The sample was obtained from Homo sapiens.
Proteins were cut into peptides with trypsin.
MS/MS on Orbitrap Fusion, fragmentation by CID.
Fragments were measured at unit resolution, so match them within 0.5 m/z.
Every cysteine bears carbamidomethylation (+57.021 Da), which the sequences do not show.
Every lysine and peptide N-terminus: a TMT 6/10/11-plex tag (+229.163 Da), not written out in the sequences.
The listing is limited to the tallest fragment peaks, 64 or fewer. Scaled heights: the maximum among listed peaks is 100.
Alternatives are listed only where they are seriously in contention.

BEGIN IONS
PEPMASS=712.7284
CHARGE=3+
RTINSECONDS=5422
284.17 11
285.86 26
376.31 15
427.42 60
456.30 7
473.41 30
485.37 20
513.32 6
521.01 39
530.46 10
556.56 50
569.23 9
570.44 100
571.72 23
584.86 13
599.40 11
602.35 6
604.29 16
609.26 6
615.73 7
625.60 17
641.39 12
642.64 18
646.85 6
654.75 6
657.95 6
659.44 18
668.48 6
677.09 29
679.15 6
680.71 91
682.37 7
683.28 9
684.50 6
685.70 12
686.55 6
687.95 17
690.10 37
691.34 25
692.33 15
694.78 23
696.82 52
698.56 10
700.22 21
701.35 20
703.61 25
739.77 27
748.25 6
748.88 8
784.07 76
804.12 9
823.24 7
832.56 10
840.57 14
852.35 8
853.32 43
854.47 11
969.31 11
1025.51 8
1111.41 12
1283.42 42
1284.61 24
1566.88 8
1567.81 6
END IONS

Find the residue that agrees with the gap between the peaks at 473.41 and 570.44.
Taking the difference yields 97.03, in agreement with proline (P), residue mass 97.05.

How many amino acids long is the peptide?
Residues: 16.

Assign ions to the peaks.
376.31 [y1 +K], 473.41 [y2 +P], 570.44 [y3 +P], 285.86 [y3(2+)], 641.39 [y4 +A], 853.32 [y6 +PD], 427.42 [y6(2+)], 1025.51 [y8 +GD], 513.32 [y8(2+)], 599.40 [b3 +QLQ], 840.57 [b5 +LQ], 969.31 [b6 +E], 521.01 [b7(2+) +A], 1111.41 [b8 +A], 556.56 [b8(2+)], 1283.42 [b10 +GD], 642.64 [b10(2+)], 748.88 [b12(2+) +PD], 1566.88 [b13 +A], 784.07 [b13(2+)], 832.56 [b14(2+) +P], 456.30 [y2-NH3], 854.47 [y6 iso1], 1284.61 [b10 iso1], 1567.81 [b13 iso1]

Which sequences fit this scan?
QLQLQEAAGDPDAPPK 0.99

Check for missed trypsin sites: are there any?
There are none.

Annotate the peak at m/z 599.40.
At m/z 599.40 the ion is b3, which denotes the first 3 residues (QLQ), charge 1+.